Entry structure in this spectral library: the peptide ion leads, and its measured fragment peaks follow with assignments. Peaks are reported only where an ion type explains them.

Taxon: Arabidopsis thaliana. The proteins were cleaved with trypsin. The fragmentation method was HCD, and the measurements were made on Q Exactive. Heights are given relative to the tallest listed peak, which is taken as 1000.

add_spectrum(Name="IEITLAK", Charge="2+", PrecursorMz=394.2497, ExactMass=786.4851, peakList=[
    (84.08, 45, "immonium K-NH3"),
    (86.10, 1000, "immonium L/I"),
    (102.06, 30, "immonium E"),
    (129.10, 87, "y1-H2O"),
    (130.09, 33, "y1-NH3"),
    (147.11, 60, "y1"),
    (215.14, 206, "a2"),
    (218.15, 97, "y2"),
    (243.13, 102, "b2"),
    (331.23, 57, "y3"),
    (432.28, 76, "y4"),
    (439.25, 28, "b4-H2O"),
    (545.37, 126, "y5"),
    (674.41, 86, "y6")
])
ID confidence: 99%

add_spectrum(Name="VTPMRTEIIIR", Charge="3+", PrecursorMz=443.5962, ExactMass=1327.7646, peakList=[
    (102.06, 35, "immonium E"),
    (104.05, 30, "immonium M"),
    (112.09, 27, "immonium R-NH3"),
    (158.09, 44, "y1-NH3"),
    (173.13, 350, "a2"),
    (175.12, 305, "y1"),
    (201.12, 191, "b2"),
    (215.14, 46, "internal EI-CO"),
    (243.13, 14, "internal EI"),
    (271.18, 39, "y2-NH3"),
    (288.20, 69, "y2"),
    (376.89, 145, "y9+++"),
    (385.21, 17, "internal PMR"),
    (401.29, 67, "y3"),
    (450.79, 56, "y7++"),
    (514.37, 70, "y4"),
    (516.31, 271, "y8++"),
    (555.83, 15, "y9-H2O++"),
    (556.32, 87, "y9-NH3++"),
    (564.83, 1000, "y9++"),
    (615.29, 56, "internal PMRTE"),
    (615.36, 54, "y10++"),
    (615.86, 62, "y10++ 13C"),
    (643.41, 30, "y5"),
    (728.38, 82, "internal PMRTEI"),
    (744.47, 68, "y6"),
    (883.54, 32, "y7-NH3"),
    (1014.57, 42, "y8-NH3")
])
ID confidence: 99%